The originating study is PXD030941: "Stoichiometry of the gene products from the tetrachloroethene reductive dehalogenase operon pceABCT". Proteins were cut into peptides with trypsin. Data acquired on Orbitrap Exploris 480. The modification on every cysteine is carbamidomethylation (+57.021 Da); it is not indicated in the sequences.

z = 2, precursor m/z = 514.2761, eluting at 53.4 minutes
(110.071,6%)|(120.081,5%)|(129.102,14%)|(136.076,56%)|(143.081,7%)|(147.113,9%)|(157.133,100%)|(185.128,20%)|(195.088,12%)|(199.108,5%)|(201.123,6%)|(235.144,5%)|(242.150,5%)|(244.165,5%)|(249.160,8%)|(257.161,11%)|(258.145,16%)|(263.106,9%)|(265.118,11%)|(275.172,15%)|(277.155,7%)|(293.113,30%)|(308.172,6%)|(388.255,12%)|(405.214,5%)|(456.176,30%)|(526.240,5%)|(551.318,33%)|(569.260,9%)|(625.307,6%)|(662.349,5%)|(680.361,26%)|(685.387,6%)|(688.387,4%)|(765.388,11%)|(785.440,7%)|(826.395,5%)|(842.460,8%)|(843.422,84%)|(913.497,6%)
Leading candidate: AIYEYLQK
Match probability: 99%
Alternative assignments: none found
Precursor error: -0.9 ppm
Matched intensity: 81%
Measured neutral mass: 1026.538 Da
Residues whose order the peaks leave open: A1-I2
Annotated peaks: 157.133 (a2), 843.422 (y6), 136.076 (immonium Y), 551.318 (y4), 456.176 (int YEY), 293.113 (int YE), 680.361 (y5), 185.128 (b2), 258.145 (y2-NH3), 275.172 (y2), 129.102 (y1-H2O), 388.255 (y3), 265.118 (int YE-CO), 257.161 (y2-H2O), 569.260 (int IYEY), 147.113 (y1), 249.160 (int IY-CO), 277.155 (int IY), 826.395 (y6-NH3), 405.214 (int YLQ), 242.150 (int LQ), 662.349 (y5-H2O)